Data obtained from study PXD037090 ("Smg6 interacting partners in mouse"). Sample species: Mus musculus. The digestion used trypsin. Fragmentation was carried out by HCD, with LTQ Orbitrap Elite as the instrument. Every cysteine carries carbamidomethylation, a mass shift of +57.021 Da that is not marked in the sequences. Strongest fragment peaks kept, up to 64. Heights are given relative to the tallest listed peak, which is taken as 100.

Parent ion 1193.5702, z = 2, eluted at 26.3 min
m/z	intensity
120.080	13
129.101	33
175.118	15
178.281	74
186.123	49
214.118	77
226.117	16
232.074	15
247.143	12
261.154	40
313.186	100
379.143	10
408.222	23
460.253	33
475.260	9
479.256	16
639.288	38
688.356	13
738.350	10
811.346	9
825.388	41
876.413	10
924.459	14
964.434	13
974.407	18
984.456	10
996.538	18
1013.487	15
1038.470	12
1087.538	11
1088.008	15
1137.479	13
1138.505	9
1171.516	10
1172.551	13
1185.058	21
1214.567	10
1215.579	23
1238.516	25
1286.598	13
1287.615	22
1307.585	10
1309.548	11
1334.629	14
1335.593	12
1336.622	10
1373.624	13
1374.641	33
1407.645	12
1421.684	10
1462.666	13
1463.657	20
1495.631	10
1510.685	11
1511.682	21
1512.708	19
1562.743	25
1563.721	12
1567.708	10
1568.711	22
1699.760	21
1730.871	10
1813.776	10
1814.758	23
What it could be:
* NVVFIDMGHSAYQVSVCAFNK: 0.99
Mods: only the fixed ones
Molecular formula: C106H160N28O31S2
Theoretical neutral mass: 2385.1246 Da
Precursor error: +0.5 ppm
Explained intensity: 55%
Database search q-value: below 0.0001
Organism: Mus musculus
Observed mass: 2385.126 Da
Stretches of unproven order: N1-V2, N20-K21
Explained peaks: 313.186 [b(3)], 214.118 [b(2)], 186.123 [a(2)], 825.388 [y(7)], 261.154 [y(2)], 639.288 [y(5)], 460.253 [b(4)], 129.101 [y(1)-H2O], 408.222 [y(3)], 1215.579 [y(10)], 1185.058 [precursor-NH3^2], 1463.657 [b(13) 13C], 479.256 [y(4)], 232.074 [internal CA], 1013.487 [b(9)], 924.459 [y(8)], 1334.629 [b(12)], 688.356 [b(6)], 1373.624 [y(12)], 120.080 [imm F], 1462.666 [b(13)], 1286.598 [y(11)], 247.143 [internal VF], 1510.685 [y(13)], 738.350 [y(6)], 379.143 [internal CAF], 1567.708 [y(14)], 876.413 [b(8)], 1813.776 [y(16)]